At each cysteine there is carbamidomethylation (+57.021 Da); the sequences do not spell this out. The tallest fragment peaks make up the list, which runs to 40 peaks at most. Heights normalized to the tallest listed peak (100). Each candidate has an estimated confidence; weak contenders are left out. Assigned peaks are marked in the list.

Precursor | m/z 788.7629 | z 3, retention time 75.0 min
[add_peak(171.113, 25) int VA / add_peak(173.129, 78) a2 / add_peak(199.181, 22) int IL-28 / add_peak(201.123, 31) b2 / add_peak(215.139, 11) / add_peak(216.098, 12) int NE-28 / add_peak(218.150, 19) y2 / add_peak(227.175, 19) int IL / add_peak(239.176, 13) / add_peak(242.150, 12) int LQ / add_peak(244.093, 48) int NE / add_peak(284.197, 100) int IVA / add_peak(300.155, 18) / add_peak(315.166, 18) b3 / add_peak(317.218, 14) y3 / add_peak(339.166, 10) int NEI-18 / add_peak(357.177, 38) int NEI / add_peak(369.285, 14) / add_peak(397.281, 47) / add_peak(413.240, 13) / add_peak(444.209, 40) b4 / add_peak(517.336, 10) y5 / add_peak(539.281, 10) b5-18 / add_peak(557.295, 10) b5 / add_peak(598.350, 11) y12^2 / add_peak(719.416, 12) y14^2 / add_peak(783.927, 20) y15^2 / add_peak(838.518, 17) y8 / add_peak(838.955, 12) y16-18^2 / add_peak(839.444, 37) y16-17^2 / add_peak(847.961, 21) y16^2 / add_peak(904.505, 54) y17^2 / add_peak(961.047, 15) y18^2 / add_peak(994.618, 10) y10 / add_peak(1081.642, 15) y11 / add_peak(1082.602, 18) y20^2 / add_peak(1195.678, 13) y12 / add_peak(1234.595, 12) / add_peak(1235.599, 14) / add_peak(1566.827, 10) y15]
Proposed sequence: TVNEILQEELNSGVHALSIVAK
Probability: 0.99
Mods: none
Precursor error: -1.2 ppm
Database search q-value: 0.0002
Source protein: BolA-like protein DDB_G0274169 (PSYICH_LOCUS11464, A0A9P0CZ33)
Neutral mass: 2363.267 Da
Residues whose order the peaks leave open: T1-V2, E9-L10, G13-V14, H15-L17, S18-I19, A21-K22

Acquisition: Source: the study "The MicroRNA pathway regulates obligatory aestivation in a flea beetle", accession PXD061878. Species sampled: Psylliodes chrysocephalus. Experimental condition: material: whole body, adult females (pool of 4). Protein cleavage by trypsin. MS2 spectra: HCD, acquired on Q Exactive.